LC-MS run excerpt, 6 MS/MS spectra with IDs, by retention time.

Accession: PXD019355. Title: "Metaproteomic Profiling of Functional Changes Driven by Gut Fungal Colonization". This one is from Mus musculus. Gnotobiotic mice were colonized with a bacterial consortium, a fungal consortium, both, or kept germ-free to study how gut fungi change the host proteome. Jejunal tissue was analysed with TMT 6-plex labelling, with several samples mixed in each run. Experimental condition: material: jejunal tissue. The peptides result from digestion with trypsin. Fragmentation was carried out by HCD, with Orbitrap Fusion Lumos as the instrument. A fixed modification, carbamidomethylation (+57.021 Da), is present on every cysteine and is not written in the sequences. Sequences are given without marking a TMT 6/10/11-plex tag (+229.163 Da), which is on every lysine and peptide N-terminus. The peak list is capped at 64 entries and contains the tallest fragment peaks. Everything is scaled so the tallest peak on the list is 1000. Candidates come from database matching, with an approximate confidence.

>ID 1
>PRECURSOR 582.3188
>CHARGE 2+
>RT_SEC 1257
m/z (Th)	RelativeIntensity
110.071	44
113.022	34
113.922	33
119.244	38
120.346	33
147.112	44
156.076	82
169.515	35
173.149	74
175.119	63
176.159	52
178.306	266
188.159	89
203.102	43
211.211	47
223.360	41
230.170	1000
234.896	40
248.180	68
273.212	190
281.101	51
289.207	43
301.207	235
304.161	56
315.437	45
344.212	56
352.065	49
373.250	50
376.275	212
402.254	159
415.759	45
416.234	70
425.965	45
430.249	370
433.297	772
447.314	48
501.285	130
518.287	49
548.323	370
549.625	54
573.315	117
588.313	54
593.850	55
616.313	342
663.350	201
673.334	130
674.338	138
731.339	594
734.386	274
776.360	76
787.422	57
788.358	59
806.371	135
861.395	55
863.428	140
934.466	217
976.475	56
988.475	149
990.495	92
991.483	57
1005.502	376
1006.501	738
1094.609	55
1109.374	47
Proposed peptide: AEADDGK
Reliability: secure
Matched intensity: 55% | Residues the ladder does not order: none
Annotated peaks: 376.275 -> y1, 433.297 -> y2, 548.323 -> y3, 663.350 -> y4, 734.386 -> y5, 863.428 -> y6, 301.207 -> b1, 430.249 -> b2, 501.285 -> b3, 616.313 -> b4, 731.339 -> b5, 788.358 -> b6, 273.212 -> a1, 402.254 -> a2, 573.315 -> p-18(2+), 230.170 -> tag ion

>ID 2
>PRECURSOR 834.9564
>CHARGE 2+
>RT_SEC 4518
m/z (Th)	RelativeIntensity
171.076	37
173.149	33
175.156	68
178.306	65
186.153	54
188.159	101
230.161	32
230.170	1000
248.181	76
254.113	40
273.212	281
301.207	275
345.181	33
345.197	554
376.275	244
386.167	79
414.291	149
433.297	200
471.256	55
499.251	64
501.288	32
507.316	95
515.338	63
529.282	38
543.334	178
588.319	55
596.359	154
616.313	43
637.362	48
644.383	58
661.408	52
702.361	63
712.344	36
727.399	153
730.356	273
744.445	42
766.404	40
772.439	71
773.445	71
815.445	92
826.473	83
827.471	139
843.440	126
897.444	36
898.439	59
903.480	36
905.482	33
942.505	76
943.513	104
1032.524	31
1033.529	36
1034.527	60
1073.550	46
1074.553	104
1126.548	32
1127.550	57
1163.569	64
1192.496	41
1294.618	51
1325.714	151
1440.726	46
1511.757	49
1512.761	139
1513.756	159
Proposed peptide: DPSSNIVMYGK
Reliability: secure
Matched intensity: 50% | Residues the ladder does not order: P2-S3
Annotated peaks: 376.275 -> y1, 433.297 -> y2, 596.359 -> y3, 727.399 -> y4, 826.473 -> y5, 345.197 -> b1, 529.282 -> b3, 616.313 -> b4, 730.356 -> b5, 843.440 -> b6, 942.505 -> b7, 1073.550 -> b8, 712.344 -> b5-18, 501.288 -> a3, 588.319 -> a4, 702.361 -> a5, 815.445 -> a6, 386.167 -> internal PSSN, 499.251 -> internal PSSNI, 230.170 -> tag ion
Looks chimeric with: ALETQMEEMK, charge 2, m/z 834.44; its peaks: 414.291 -> b2, 507.316 -> y2, 543.334 -> b3, 644.383 -> b4, 772.439 -> b5, 903.480 -> b6, 1032.524 -> b7

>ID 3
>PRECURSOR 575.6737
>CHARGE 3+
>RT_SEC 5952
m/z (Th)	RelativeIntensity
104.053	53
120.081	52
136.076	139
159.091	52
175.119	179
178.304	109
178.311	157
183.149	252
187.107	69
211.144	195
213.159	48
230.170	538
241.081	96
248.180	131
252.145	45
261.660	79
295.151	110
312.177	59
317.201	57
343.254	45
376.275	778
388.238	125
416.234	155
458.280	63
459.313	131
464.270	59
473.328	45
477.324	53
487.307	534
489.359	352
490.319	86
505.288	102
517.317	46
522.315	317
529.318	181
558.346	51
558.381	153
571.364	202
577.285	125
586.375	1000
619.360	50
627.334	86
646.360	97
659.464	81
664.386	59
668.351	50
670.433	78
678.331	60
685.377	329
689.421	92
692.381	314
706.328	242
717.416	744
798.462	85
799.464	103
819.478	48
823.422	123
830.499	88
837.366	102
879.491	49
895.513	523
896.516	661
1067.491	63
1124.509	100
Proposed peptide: GTVVMIPIYPLHR
Reliability: secure
Matched intensity: 52% | Residues the ladder does not order: G1-T2, P10-L11
Annotated peaks: 175.119 -> y1, 312.177 -> y2, 522.315 -> y4, 261.660 -> y4(2+), 685.377 -> y5, 798.462 -> y6, 895.513 -> y7, 388.238 -> b2, 487.307 -> b3, 586.375 -> b4, 717.416 -> b5, 830.499 -> b6, 295.151 -> y2-17, 505.288 -> y4-17, 668.351 -> y5-17, 459.313 -> a3, 558.381 -> a4, 689.421 -> a5, 183.149 -> internal IP-28, 211.144 -> internal IP, 104.053 -> imm M, 136.076 -> imm Y, 230.170 -> tag ion

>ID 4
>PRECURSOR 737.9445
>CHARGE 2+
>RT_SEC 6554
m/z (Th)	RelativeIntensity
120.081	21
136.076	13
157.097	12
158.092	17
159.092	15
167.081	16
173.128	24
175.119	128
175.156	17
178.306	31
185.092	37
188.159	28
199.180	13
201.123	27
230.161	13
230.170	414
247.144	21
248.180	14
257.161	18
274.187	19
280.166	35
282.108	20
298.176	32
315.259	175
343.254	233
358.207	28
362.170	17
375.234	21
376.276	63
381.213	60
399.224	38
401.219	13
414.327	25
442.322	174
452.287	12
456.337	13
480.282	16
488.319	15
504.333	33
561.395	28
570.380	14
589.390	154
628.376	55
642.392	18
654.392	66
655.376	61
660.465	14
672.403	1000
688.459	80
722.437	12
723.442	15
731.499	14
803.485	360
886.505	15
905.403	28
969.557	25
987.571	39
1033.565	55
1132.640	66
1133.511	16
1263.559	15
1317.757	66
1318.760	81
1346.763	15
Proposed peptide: IVFVDPSLTVR
Reliability: secure
Matched intensity: 83% | Residues the ladder does not order: P6-S7
Annotated peaks: 175.119 -> y1, 274.187 -> y2, 375.234 -> y3, 488.319 -> y4, 672.403 -> y6, 886.505 -> y8, 1033.565 -> y9, 1132.640 -> y10, 343.254 -> b1, 442.322 -> b2, 589.390 -> b3, 688.459 -> b4, 803.485 -> b5, 987.571 -> b7, 158.092 -> y1-17, 257.161 -> y2-17, 358.207 -> y3-17, 654.392 -> y6-18, 655.376 -> y6-17, 969.557 -> b7-18, 315.259 -> a1, 414.327 -> a2, 561.395 -> a3, 660.465 -> a4, 157.097 -> internal PS-28, 167.081 -> internal PS-18, 173.128 -> internal SL-28, 185.092 -> internal PS, 201.123 -> internal SL, 247.144 -> internal VF, 280.166 -> internal PSL-18, 298.176 -> internal PSL, 362.170 -> internal FVD, 399.224 -> internal PSLT, 120.081 -> imm F, 230.170 -> tag ion

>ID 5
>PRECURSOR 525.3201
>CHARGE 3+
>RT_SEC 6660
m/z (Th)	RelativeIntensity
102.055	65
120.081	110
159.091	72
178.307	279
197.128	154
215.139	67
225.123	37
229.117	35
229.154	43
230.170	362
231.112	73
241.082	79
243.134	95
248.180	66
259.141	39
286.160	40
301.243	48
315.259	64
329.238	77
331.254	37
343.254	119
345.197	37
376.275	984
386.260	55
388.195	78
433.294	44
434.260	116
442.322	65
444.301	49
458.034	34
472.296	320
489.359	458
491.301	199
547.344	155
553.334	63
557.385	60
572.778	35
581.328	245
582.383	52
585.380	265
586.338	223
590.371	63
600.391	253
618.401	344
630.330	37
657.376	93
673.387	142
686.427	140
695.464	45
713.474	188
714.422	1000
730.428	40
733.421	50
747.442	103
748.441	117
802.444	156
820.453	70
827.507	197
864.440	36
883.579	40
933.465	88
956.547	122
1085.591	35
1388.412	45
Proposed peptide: LELELEELK
Reliability: secure
Matched intensity: 58% | Residues the ladder does not order: none
Annotated peaks: 376.275 -> y1, 489.359 -> y2, 618.401 -> y3, 747.442 -> y4, 343.254 -> b1, 472.296 -> b2, 585.380 -> b3, 714.422 -> b4, 827.507 -> b5, 956.547 -> b6, 1085.591 -> b7, 600.391 -> y3-18, 315.259 -> a1, 444.301 -> a2, 557.385 -> a3, 686.427 -> a4, 215.139 -> internal EL-28, 225.123 -> internal EL-18, 243.134 -> internal EL, 102.055 -> imm E, 230.170 -> tag ion
Looks chimeric with: VIGTLLGTVDK, charge 3, m/z 525.34; its peaks: 442.322 -> b2, 491.301 -> y2, 590.371 -> y3, 713.474 -> b5, 748.441 -> y5, 883.579 -> b7

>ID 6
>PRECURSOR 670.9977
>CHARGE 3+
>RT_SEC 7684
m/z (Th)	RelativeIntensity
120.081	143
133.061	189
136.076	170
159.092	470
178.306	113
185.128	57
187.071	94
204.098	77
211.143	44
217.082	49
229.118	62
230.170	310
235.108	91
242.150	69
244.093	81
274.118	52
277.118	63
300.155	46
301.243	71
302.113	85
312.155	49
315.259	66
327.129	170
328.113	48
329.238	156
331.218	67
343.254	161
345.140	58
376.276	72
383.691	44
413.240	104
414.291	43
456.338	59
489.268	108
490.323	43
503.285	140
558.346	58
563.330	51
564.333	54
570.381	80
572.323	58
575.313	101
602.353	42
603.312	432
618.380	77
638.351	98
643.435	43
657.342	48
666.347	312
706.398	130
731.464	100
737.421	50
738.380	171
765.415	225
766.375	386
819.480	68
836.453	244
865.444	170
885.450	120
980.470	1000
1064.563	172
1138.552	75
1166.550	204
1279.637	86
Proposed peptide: VCNYVDWIQDTIAAN
Reliability: secure
Matched intensity: 58% | Residues the ladder does not order: Q9-A13
Annotated peaks: 133.061 -> y1, 204.098 -> y2, 329.238 -> b1, 489.268 -> b2, 603.312 -> b3, 766.375 -> b4, 865.444 -> b5, 980.470 -> b6, 1166.550 -> b7, 1279.637 -> b8, 187.071 -> y2-17, 301.243 -> a1, 575.313 -> a3, 738.380 -> a4, 1138.552 -> a7, 185.128 -> internal IA, 217.082 -> internal DT, 242.150 -> internal IQ, 244.093 -> internal QD, 274.118 -> internal DW-28, 302.113 -> internal DW, 327.129 -> internal QDT-18, 345.140 -> internal QDT, 136.076 -> imm Y, 159.092 -> imm W, 230.170 -> tag ion